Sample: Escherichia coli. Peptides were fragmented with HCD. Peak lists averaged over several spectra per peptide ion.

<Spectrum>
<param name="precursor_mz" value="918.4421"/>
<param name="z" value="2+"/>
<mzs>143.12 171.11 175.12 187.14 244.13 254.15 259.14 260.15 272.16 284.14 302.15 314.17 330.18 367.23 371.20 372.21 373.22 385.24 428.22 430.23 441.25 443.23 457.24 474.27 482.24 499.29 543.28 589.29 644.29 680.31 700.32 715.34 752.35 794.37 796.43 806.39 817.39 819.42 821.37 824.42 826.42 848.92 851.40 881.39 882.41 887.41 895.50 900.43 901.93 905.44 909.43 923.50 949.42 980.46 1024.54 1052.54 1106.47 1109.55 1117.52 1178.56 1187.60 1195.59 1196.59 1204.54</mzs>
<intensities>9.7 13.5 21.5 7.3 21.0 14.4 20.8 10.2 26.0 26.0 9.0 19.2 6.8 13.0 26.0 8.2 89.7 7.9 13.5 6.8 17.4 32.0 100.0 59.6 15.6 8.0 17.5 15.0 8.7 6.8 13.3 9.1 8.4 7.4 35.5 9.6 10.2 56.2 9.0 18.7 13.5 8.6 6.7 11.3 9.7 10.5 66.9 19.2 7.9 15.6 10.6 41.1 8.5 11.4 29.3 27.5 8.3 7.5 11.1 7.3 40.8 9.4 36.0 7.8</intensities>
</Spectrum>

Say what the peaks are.
175.12 is y1; 373.22 is y3; 474.27 is y4; 589.29 is y5; 171.11 is b2; 272.16 is b3; 385.24 is b4; 499.29 is b5; 824.42 is b8; 923.50 is b9; 1052.54 is b10; 259.14 is y2-NH3; 457.24 is y4-NH3; 254.15 is b3-H2O; 367.23 is b4-H2O; 143.12 is a2; 796.43 is a8; 895.50 is a9; 1024.54 is a10; 909.43 is precursor-H2O^2; 430.23 is int(TINT)

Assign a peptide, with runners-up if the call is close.
GITINTSHVEY(diox)DTPTR, secure, 99%

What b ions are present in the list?
b2, b3, b4, b5, b8, b9 and b10.